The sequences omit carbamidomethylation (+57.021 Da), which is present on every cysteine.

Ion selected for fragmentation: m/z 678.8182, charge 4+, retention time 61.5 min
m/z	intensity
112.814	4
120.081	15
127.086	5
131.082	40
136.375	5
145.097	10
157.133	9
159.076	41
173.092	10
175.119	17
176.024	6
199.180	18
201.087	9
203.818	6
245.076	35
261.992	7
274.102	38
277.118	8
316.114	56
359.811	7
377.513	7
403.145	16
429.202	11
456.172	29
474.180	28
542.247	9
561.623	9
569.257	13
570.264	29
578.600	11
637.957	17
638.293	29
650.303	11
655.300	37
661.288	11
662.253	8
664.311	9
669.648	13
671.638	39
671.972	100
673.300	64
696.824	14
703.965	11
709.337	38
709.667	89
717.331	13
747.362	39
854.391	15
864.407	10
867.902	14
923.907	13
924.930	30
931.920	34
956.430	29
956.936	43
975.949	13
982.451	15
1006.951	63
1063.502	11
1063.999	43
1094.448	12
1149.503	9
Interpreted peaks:
mz,ion
175.119,y1 +R
570.264,y4 +EHE
717.331,y5 +F
864.407,y6 +F
1094.448,y8 +DD
854.391,y14^2
956.430,y16^2 +GM[+15.9949]
637.957,y16^3
1006.951,y17^2 +T
671.638,y17^3
1063.502,y18^2 +I
709.337,y18^3
159.076,b2 +SA
274.102,b3 +D
403.145,b4 +E
474.180,b5 +A
1149.503,b12
924.930,b18^2
277.118,y4-NH3^2
456.172,b5-H2O
569.257,b6-H2O
131.082,a2
173.092,int(EA-CO)
201.087,int(EA)
245.076,int(DE)
316.114,int(ADE)
120.081,F immonium
638.293,y16^3 iso1
709.667,y18^3 iso1
956.936,y16^2 iso1
Putative peptide: SADEALITGM[+15.9949]SGLKEVDDFFEHER - very high, 99%
Modifications: oxidation on M10
Formula: C116H178N30O43S
Intensity explained: 59%
Bonds covered: 14 of 23
Precursor neutral mass: 2711.244 Da
Order not shown by the fragments: S1-A2, G9-M10, S11-G12, L13-V16, E21-E23

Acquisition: Organism(s): Homo sapiens. The proteins underwent trypsin digestion. Method used for fragmentation: HCD.